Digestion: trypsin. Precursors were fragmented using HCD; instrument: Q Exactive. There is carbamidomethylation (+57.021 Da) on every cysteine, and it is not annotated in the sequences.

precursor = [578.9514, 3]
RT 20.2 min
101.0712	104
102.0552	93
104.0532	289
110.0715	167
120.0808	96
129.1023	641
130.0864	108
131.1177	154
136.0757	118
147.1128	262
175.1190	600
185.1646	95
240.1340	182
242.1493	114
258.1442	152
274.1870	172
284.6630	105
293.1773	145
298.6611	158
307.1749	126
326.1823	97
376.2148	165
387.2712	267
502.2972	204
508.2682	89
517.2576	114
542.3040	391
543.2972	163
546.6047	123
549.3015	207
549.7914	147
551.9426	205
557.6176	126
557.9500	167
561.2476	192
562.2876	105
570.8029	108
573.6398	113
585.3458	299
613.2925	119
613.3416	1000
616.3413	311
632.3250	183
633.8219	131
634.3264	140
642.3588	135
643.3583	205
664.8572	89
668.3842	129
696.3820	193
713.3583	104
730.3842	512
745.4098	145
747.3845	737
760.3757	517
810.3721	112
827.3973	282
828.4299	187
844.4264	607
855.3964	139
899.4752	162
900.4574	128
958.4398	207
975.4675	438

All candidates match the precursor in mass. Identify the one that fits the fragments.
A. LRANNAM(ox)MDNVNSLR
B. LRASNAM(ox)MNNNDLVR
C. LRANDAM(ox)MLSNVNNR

Candidate B. Matched b and y ions by option: 1 for A, 12 for B and 1 for C.

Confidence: 0.99
Fragment ions: 175.1190 -> y1 | 274.1870 -> y2 | 387.2712 -> y3 | 502.2972 -> y4 | 616.3413 -> y5 | 730.3842 -> y6 | 844.4264 -> y7 | 975.4675 -> y8 | 542.3040 -> b5 | 613.3416 -> b6 | 307.1749 -> b6 2+ | 760.3757 -> b7 | 713.3583 -> y6-NH3 | 827.3973 -> y7-NH3 | 958.4398 -> y8-NH3 | 298.6611 -> b6-NH3 2+ | 696.3820 -> b7-CH4SO | 585.3458 -> a6 | 557.6176 -> p-CH4SO 3+ | 104.0532 -> imm. M | 557.9500 -> p-CH4SO 3+ isotope